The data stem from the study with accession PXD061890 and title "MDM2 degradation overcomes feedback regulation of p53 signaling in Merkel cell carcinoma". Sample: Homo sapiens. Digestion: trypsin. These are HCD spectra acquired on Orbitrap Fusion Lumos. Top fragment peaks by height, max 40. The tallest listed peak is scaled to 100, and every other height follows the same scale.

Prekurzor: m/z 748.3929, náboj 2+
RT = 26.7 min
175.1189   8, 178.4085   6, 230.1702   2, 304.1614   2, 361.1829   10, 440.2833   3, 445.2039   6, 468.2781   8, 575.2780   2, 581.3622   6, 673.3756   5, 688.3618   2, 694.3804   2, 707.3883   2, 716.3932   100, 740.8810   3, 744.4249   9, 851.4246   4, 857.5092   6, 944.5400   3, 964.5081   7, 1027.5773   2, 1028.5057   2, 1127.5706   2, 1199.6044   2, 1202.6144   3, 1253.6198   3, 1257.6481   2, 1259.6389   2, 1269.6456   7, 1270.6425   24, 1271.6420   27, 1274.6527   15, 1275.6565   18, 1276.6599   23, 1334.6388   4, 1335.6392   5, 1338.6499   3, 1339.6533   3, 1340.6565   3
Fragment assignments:
* 175.1189 = y_1 +R
* 304.1614 = y_2 +E
* 1028.5057 = y_8
* 468.2781 = b_1 +[TMTpro]-Y
* 581.3622 = b_2 +L
* 744.4249 = b_3 +Y
* 857.5092 = b_4 +L
* 944.5400 = b_5 +S
* 575.2780 = y_5-CH4SO
* 688.3618 = y_6-CH4SO
* 851.4246 = y_7-CH4SO
* 964.5081 = y_8-CH4SO
* 1027.5773 = b_6-H2O
* 440.2833 = a_1
* 716.3932 = parent-CH4SO 2+
First choice: [TMTpro]-YLYLSTM[Oxidation]ER
Conf.: 0.90
Runners-up: none in contention
PTMs: a TMTpro tag on the N-terminus and oxidation on M7; Monoisotopic mass: 1494.7713 Da; Explained intensity: 48%; From protein: Cleavage and polyadenylation specificity factor subunit 1 (CPSF1, Q10570); Species: Homo sapiens